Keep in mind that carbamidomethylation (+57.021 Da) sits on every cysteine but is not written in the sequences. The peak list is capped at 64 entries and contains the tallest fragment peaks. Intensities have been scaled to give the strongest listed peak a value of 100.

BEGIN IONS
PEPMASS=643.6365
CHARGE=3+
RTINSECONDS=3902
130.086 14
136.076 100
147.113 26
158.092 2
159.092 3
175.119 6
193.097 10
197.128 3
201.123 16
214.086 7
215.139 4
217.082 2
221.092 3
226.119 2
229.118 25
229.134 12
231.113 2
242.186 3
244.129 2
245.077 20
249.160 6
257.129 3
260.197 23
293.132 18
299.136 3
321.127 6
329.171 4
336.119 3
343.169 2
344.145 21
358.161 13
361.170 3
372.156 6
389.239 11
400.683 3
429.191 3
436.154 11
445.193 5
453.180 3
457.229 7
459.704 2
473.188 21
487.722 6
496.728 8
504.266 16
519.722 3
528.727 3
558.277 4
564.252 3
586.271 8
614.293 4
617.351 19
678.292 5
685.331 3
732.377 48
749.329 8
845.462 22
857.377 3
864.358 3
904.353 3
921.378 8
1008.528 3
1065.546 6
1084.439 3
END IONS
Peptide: (+42.01)-MFDKNADGYIDLDELK
Certainty: 0.99
Molecular formula: C85H129N19O30S
Monoisotopic mass: 1927.8873 Da
Error: +0.2 ppm
Matched intensity: 80%
Organism: Homo sapiens
Neutral mass: 1927.888 Da
Annotated peaks: 130.09 -> y1-NH3+, 136.08 -> Imm-Y, 147.11 -> y1+, 193.10 -> int. GY-CO, 201.12 -> int. ID-CO, 217.08 -> int. DE-CO, 221.09 -> int. GY, 229.12 -> int. ID, 242.19 -> y2-H2O+, 244.13 -> int. DK, 245.08 -> int. DE, 260.20 -> y2+, 293.13 -> a2+, 321.13 -> b2+, 336.12 -> int. DGY, 344.15 -> int. DLD, 358.16 -> int. LDE, 389.24 -> y3+, 436.15 -> b3+, 457.23 -> int. IDLD, 473.19 -> int. DLDE, 504.27 -> y4+, 564.25 -> b4+, 617.35 -> y5+, 678.29 -> b5+, 732.38 -> y6+, 749.33 -> b6+, 845.46 -> y7+, 864.36 -> b7+, 904.35 -> b8-NH3+, 921.38 -> b8+, 1008.53 -> y8+, 1065.55 -> y9+, 1084.44 -> b9+

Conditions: The sample material stems from Homo sapiens. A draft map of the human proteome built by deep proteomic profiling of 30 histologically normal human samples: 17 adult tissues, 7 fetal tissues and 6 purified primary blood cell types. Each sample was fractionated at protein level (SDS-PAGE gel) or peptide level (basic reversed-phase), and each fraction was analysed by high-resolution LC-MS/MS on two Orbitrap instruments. Sample conditions: clinical group: histologically normal; time: fetal; material: heart; extract: SDS-PAGE gel protein fractionation; method: gel fractionation, LTQ Orbitrap Velos; fraction: 22. Digested with trypsin. Fragmentation technique: HCD.